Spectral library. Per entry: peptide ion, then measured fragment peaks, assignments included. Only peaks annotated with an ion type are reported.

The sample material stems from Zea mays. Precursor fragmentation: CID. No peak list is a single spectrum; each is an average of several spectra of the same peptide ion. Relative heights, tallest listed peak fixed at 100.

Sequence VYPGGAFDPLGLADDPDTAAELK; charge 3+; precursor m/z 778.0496
- 235.139|15% "a2+"
- 302.091|7% "int. ADD"
- 422.716|23% "y8++"
- 430.200|8% "int. PGGAF"
- 460.268|12% "y4+"
- 480.229|9% "y9++"
- 531.304|9% "y5+"
- 545.264|9% "b6+"
- 573.260|12% "y11++"
- 629.804|13% "y12++"
- 632.351|14% "y6+"
- 692.328|13% "b7+"
- 747.377|16% "y7+"
- 763.377|16% "y15++"
- 807.354|28% "b8+"
- 812.382|68% "y16-NH3++"
- 844.428|100% "y8+"
- 904.407|9% "b9+"
- 959.454|44% "y9+"
- 1017.488|19% "b10+"
- 1035.491|37% "y21++"
- 1145.517|50% "y11+"
- 1187.597|11% "b12+"
- 1315.621|13% "y13+"
How sure: high, 99%

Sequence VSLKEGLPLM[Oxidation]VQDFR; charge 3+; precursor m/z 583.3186
- 159.119|17% "a2+"
- 175.122|17% "y1+"
- 187.105|17% "b2+"
- 322.186|91% "y2+"
- 358.181|26% "int. PLM[Oxidation]"
- 412.758|35% "b8++"
- 428.275|26% "b4+"
- 565.275|83% "y4+"
- 664.338|100% "y5+"
- 727.426|43% "b7+"
- 747.389|35% "y6-CH4SO+"
- 811.378|65% "y6+"
- 924.486|26% "y7+"
- 937.572|35% "b9+"
How sure: high, 99%

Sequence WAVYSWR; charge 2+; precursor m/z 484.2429
- 230.124|7% "a2+"
- 258.120|8% "b2+"
- 344.166|3% "y2-NH3+"
- 350.167|2% "int. VYS"
- 361.192|2% "y2+"
- 431.194|4% "y3-NH3+"
- 448.224|19% "y3+"
- 475.722|10% "precursor-NH3++"
- 593.273|3% "y4-H2O+"
- 594.257|4% "y4-NH3+"
- 611.284|62% "y4+"
- 710.352|100% "y5+"
- 764.368|2% "y6-NH3+"
- 781.388|93% "y6+"
How sure: high, 99%

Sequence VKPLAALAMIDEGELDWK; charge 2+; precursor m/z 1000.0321
- 228.167|6% "b2+"
- 282.176|7% "int. PLA"
- 333.186|22% "y2+"
- 353.211|10% "int. PLAA"
- 438.299|7% "b4+"
- 448.212|11% "y3+"
- 466.295|14% "int. PLAAL"
- 492.310|5% "b5-NH3+"
- 509.336|14% "b5+"
- 537.331|14% "int. PLAALA"
- 561.293|11% "y4+"
- 580.373|19% "b6+"
- 665.462|5% "a7+"
- 690.337|5% "y5+"
- 693.456|42% "b7+"
- 747.356|14% "y6+"
- 764.492|35% "b8+"
- 876.397|15% "y7+"
- 886.438|100% "y16++"
- 895.531|19% "b9+"
- 926.966|5% "b17++"
- 950.485|11% "y17++"
- 991.012|9% "precursor-H2O++"
- 991.424|24% "y8+"
- 1008.616|12% "b10+"
- 1104.508|19% "y9+"
- 1123.640|7% "b11+"
- 1235.546|17% "y10+"
- 1252.686|4% "b12+"
- 1306.581|20% "y11+"
- 1419.664|7% "y12+"
- 1490.705|6% "y13+"
How sure: high, 99%